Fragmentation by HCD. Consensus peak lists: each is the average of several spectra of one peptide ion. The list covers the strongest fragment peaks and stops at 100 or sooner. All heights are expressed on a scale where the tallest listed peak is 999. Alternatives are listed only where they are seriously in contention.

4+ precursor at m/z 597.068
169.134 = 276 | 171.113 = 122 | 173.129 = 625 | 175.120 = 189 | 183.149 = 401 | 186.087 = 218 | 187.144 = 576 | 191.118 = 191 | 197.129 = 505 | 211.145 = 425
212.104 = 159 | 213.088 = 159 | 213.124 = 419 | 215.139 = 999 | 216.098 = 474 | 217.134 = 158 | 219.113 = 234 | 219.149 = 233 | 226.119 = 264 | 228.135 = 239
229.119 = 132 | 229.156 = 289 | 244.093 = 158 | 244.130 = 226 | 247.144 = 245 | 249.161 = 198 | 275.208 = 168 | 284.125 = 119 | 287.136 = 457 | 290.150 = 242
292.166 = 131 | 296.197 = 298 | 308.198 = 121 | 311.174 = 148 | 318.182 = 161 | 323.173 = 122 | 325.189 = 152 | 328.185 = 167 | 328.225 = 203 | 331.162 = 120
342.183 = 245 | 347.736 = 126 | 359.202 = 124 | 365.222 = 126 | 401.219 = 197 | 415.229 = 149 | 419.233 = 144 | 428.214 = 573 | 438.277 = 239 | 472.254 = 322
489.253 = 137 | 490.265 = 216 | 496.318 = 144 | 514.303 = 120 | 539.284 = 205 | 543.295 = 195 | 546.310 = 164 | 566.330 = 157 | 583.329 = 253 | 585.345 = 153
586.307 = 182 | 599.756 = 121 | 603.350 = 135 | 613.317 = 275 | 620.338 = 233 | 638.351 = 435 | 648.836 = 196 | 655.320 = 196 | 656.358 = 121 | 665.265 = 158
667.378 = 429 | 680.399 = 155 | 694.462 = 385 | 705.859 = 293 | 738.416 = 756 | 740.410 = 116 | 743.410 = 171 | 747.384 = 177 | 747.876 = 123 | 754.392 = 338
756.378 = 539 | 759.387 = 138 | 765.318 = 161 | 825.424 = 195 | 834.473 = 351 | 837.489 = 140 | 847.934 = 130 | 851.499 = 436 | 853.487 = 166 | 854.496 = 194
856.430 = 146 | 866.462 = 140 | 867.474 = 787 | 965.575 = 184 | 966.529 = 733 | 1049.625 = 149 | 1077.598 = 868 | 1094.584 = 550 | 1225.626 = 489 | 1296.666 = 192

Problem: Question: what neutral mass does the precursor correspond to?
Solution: From (m/z − 1.00728) × 4 we get 2384.243 Da.

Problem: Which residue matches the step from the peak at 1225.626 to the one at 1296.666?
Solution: A difference of 71.040 is observed; it matches alanine (A), residue mass 71.037.

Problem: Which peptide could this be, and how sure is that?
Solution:
- ITVFAAASLTNAMQDIATQYKK (very strong)

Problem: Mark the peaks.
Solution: int(NA) 186.087 | a2 187.144 | int(FA-CO) 191.118 | b2-H2O 197.129 | b2 215.139 | int(TN) 216.098 | int(FA) 219.113 | int(VF-CO) 219.149 | int(DI) 229.119 | int(QD) 244.093 | int(VF) 247.144 | y2 275.208 | int(TNA) 287.136 | int(FAA) 290.150 | int(YK) 292.166 | b3-H2O 296.197 | int(VFA) 318.182 | y5-H2O++ 325.189 | int(TVFA) 419.233 | int(QDIA) 428.214 | y3 438.277 | b5-H2O 514.303 | y9-NH3++ 539.284 | y4 566.330 | b6-H2O 585.345 | b6 603.350 | y10++ 613.317 | y11++ 648.836 | y5 667.378 | y12++ 705.859 | y6 738.416 | b8-H2O 743.410 | y13-NH3++ 747.876 | y13++ 756.378 | y7-NH3 834.473 | y15-NH3++ 847.934 | y7 851.499 | y15++ 856.430 | y8 966.529 | y9 1094.584 | y10 1225.626 | y11 1296.666

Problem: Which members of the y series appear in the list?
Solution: y2, y3, y4, y5, y6, y7, y8, y9, y10, y11, y12, y13 and y15.

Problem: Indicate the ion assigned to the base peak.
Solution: The peak at m/z 215.139 comes from b2, that is, the first 2 residues (IT), charge 1+.